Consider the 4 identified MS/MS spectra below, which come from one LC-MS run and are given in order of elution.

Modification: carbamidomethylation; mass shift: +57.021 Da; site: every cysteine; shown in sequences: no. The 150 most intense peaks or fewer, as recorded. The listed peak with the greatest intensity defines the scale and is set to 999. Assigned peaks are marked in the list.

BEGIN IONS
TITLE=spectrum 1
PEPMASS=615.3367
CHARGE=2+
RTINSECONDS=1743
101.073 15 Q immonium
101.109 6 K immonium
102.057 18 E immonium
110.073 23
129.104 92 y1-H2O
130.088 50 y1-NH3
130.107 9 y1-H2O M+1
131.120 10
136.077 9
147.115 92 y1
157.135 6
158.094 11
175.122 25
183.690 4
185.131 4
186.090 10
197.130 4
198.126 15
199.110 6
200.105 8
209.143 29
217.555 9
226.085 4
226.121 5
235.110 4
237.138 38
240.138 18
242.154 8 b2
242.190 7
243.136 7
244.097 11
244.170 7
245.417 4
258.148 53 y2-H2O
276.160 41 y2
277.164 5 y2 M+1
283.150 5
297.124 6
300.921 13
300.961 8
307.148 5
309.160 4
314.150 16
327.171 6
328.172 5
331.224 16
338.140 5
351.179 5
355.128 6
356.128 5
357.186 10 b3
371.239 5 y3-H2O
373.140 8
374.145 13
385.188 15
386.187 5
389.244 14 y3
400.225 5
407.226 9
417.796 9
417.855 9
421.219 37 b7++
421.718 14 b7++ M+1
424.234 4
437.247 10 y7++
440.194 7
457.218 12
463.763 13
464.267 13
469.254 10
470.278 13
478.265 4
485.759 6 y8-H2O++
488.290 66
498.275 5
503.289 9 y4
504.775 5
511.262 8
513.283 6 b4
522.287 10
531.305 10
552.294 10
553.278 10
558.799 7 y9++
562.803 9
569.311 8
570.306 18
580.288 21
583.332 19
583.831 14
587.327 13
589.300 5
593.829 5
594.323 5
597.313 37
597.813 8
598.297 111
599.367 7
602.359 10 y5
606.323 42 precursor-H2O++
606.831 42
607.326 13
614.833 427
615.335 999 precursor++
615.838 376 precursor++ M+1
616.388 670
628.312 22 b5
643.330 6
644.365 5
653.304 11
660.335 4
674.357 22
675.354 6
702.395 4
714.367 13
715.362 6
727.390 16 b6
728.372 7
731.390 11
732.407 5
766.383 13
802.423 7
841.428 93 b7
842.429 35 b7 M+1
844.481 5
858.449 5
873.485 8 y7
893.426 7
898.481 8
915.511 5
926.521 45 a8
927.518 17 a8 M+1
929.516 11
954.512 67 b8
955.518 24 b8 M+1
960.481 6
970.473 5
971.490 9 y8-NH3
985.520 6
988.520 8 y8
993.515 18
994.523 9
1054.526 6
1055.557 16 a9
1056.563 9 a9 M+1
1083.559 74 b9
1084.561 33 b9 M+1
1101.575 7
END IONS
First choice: LQDRDVNIEK, probability 0.99
Bond coverage: 9 of 9
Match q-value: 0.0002
Observed mass: 1228.659 Da
Stretches of unproven order: none

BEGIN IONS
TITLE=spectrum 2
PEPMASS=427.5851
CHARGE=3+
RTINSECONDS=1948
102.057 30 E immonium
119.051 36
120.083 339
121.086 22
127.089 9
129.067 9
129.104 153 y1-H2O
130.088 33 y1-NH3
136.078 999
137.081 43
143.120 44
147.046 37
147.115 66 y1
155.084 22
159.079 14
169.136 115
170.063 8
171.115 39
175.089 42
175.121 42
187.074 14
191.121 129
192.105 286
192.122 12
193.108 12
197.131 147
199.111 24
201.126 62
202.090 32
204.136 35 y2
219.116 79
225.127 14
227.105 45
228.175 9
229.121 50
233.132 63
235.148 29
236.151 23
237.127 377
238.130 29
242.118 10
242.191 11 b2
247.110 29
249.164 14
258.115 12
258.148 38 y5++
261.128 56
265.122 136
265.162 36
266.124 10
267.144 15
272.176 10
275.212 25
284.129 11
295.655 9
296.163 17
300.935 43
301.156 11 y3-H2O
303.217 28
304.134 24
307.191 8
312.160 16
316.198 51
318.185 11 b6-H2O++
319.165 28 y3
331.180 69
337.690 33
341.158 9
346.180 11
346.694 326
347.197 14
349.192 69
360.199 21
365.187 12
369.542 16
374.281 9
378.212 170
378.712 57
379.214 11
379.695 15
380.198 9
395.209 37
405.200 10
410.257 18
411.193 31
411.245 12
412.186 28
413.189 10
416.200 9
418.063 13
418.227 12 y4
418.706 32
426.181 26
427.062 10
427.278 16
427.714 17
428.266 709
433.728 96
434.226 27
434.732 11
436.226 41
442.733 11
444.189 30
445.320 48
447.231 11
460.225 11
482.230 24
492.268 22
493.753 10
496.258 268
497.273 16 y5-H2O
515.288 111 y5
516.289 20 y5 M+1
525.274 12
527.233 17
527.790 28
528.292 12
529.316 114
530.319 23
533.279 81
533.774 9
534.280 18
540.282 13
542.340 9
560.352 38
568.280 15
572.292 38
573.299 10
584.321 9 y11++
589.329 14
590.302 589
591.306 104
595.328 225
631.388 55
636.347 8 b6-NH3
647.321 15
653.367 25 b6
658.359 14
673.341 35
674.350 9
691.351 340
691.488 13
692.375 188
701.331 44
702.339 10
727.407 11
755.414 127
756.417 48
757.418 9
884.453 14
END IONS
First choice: IKPGEQIPVDGK, probability 0.90
Bond coverage: 8 of 11
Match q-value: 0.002
Observed mass: 1279.733 Da
Stretches of unproven order: P3-Q6

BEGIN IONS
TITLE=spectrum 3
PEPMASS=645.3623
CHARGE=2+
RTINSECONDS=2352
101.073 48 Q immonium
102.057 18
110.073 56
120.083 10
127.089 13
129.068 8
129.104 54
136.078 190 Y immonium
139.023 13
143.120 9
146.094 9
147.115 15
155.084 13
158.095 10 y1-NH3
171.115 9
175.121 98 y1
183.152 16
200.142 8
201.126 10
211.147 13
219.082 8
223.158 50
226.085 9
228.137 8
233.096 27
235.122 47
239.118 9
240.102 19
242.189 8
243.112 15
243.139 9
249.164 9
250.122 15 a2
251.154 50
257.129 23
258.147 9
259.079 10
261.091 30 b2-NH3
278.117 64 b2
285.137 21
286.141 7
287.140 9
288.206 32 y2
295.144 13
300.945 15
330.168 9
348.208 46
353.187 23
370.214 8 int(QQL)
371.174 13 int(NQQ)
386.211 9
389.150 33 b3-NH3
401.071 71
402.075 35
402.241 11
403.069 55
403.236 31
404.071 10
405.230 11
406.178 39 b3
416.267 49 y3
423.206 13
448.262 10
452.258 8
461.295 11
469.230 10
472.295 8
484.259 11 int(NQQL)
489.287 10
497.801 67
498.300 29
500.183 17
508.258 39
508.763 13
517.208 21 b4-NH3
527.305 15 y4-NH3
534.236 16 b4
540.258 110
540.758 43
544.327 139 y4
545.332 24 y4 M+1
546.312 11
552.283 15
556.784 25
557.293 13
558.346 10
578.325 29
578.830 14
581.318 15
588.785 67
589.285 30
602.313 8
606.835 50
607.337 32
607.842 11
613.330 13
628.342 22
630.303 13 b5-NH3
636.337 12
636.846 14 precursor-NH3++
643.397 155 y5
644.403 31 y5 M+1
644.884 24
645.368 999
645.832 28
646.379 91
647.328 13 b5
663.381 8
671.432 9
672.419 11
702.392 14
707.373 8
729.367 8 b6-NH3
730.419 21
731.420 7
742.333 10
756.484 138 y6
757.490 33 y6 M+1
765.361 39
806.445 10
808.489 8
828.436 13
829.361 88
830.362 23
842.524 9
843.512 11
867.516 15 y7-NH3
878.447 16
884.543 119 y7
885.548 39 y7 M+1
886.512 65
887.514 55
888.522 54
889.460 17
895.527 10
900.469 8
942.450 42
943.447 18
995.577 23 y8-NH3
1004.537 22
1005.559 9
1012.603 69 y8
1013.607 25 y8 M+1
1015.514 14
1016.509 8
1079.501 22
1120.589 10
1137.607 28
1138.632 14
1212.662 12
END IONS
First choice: YNQQLVQQIR, probability 0.99
Bond coverage: 8 of 9
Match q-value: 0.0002
Observed mass: 1288.710 Da
Stretches of unproven order: Y1-N2
Likely co-fragmented peptide: IPHISTGDM(+15.99)FR (2+, m/z 645.33): b2 211.15, b3 348.21, b4 461.30, y3 469.23, y6 742.33, y7 829.36, y8 942.45, y9 1079.50

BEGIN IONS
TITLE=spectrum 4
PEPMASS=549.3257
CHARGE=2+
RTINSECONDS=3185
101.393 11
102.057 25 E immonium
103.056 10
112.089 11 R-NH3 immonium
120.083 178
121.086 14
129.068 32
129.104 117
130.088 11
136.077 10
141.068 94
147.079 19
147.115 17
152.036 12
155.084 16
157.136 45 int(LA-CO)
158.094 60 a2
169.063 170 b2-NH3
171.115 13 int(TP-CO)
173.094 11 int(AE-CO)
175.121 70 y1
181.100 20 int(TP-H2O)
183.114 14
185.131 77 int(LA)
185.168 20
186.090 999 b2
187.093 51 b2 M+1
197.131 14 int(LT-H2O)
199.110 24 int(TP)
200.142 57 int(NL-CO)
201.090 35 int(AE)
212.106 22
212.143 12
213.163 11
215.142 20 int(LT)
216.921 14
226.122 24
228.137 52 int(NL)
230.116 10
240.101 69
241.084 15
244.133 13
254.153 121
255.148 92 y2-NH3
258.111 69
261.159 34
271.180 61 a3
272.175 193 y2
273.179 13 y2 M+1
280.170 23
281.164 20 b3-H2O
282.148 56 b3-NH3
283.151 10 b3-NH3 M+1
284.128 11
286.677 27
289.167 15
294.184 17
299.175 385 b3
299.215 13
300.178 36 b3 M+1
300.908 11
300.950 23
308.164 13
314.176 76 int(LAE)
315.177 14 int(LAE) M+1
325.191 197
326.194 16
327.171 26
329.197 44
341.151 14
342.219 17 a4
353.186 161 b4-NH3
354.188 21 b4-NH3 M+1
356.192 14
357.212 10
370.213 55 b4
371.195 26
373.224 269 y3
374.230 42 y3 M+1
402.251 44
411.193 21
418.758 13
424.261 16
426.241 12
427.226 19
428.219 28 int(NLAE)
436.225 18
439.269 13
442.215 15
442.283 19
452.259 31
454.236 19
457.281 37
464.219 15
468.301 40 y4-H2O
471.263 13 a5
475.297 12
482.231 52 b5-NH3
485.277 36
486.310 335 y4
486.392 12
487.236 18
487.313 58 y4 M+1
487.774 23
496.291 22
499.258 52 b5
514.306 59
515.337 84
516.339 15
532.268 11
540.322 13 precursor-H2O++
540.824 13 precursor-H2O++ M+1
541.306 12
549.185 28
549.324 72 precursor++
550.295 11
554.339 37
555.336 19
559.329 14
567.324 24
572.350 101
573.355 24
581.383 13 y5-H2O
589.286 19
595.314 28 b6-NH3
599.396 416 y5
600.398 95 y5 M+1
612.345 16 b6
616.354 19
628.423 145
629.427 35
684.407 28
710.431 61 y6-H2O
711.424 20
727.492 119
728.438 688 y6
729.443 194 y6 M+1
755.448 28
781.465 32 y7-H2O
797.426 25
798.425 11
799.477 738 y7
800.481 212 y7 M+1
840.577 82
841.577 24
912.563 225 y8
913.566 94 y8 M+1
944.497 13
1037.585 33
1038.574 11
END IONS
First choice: ANLAEILTPR, probability 0.99
Bond coverage: 8 of 9
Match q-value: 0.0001
Observed mass: 1096.637 Da
Stretches of unproven order: A1-N2

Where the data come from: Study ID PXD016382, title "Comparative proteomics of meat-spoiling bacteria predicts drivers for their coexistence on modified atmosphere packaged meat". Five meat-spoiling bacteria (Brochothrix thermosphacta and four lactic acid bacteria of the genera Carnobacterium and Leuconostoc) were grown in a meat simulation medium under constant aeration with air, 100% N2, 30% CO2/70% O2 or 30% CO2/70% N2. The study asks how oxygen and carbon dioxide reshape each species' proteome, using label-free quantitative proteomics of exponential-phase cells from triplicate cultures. Conditions of this sample: material: bacterial cells; medium: meat simulation medium; time: exponential growth phase. The proteins had been digested by trypsin. Measured on Q Exactive HF-X (HCD).